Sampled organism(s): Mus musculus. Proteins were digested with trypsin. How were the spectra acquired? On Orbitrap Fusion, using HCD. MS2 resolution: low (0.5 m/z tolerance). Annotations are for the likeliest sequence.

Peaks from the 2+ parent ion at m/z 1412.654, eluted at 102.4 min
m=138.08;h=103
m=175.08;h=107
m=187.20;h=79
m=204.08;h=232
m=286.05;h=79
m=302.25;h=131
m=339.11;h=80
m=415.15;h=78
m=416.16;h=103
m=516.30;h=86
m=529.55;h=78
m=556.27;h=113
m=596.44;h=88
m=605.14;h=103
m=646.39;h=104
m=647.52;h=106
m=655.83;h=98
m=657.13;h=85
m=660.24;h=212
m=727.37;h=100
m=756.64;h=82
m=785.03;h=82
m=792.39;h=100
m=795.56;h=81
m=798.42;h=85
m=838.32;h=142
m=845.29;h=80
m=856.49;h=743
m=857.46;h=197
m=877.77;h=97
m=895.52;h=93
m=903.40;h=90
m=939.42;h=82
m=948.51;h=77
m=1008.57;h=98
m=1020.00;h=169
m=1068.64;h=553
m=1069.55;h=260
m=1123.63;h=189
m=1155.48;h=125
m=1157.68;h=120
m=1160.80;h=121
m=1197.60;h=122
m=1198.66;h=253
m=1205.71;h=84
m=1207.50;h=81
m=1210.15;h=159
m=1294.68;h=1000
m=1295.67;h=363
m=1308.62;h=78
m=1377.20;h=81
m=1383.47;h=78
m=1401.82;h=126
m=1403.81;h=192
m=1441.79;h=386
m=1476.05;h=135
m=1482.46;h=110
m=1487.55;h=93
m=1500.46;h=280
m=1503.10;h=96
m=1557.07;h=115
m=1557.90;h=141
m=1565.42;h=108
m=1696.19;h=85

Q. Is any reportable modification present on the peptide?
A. Negative.

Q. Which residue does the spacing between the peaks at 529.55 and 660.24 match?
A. The gap amounts to 130.69; the matching residue is methionine (M) at residue mass 131.04.

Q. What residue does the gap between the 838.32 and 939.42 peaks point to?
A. Gap of 101.10 observed, consistent with residue mass 101.05 for threonine (T).

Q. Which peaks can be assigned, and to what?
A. 175.08 [y1 +R], 529.55 [y4 +QLL], 660.24 [y5 +M], 856.49 [y7 +PV], 1068.64 [y9 +PD], 1197.60 [y10 +E], 1294.68 [y11 +P], 1441.79 [y12 +F], 838.32 [b8], 939.42 [b9 +T], 1155.48 [b11 +SE], 1383.47 [b13 +LD], 302.25 [b3-H2O], 605.14 [b6-H2O], 1403.81 [parent-H2O 2+], 857.46 [y7 13C], 1069.55 [y9 13C], 1295.67 [y11 13C]

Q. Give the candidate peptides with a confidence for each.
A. STMSSESQTSELDFPEPDPVMQLLR [very high]

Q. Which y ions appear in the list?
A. y1, y4, y5, y7, y9, y10, y11 and y12.